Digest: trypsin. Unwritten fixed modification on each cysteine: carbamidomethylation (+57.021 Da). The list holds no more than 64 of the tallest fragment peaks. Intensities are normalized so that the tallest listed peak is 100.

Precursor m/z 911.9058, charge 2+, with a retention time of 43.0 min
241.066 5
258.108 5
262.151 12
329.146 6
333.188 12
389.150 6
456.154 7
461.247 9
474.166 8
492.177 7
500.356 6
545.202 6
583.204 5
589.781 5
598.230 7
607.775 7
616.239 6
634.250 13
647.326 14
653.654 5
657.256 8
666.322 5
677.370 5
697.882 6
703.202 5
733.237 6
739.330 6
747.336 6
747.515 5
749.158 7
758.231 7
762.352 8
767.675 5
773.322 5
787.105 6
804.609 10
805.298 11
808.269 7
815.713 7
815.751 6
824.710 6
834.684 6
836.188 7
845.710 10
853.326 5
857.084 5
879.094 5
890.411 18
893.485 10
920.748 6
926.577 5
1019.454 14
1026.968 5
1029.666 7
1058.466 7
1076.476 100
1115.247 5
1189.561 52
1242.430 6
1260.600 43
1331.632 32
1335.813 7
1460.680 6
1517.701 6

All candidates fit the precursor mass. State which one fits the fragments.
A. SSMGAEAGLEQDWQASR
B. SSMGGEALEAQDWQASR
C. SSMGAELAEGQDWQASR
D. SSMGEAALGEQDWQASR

D
Matched b and y ions stand at 12 for A, 8 for B, 11 for C and 17 for D.

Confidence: near certain
Interpreted peaks:
* 258.108 = int(EQ)
* 262.151 = y2
* 329.146 = int(GEAA)
* 333.188 = y3
* 389.150 = int(MGEA)
* 461.247 = y4
* 474.166 = b5-H2O
* 492.177 = b5
* 545.202 = b6-H2O
* 616.239 = b7-H2O
* 634.250 = b7
* 647.326 = y5
* 666.322 = y12(2+)
* 747.336 = b8
* 762.352 = y6
* 890.411 = y7
* 1019.454 = y8
* 1058.466 = y9-H2O
* 1076.476 = y9
* 1189.561 = y10
* 1260.600 = y11
* 1331.632 = y12
* 1460.680 = y13
* 1517.701 = y14